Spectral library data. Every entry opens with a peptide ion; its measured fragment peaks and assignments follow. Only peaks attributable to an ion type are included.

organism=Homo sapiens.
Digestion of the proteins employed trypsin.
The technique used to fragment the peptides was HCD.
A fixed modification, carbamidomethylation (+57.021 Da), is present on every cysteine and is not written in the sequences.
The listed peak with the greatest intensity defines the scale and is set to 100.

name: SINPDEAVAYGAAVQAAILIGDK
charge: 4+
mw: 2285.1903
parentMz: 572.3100
ions:
  101.071: 10  # imm(Q)
  129.066: 9  # internal GA
  129.102: 32  # y1-H2O
  130.087: 18  # y1-NH3
  136.076: 100  # imm(Y)
  143.082: 7  # internal AA
  147.113: 27  # y1
  173.130: 60  # a2
  185.129: 6  # internal AI
  199.181: 8  # internal IL-CO
  200.103: 17  # internal QA
  201.124: 26  # b2
  212.104: 6  # internal NP
  213.087: 7  # internal PD
  221.093: 10  # internal YG
  227.174: 7  # internal IL
  228.135: 7  # internal IN
  256.166: 9  # internal AAI
  262.140: 7  # y2
  292.129: 28  # internal AYG
  319.161: 55  # y3
  342.128: 21  # internal PDE
  369.250: 8  # internal AAIL
  384.226: 6  # internal QAAI
  413.166: 21  # internal PDEA
  432.245: 44  # y4
  455.770: 7  # y9-H2O++
  545.331: 35  # y5
  658.416: 11  # y6
  709.312: 9  # b7-H2O
  727.332: 21  # b7
  729.450: 21  # y7
  800.486: 23  # y8
  911.522: 8  # y9-NH3
  928.549: 9  # y9
Match confidence: 90%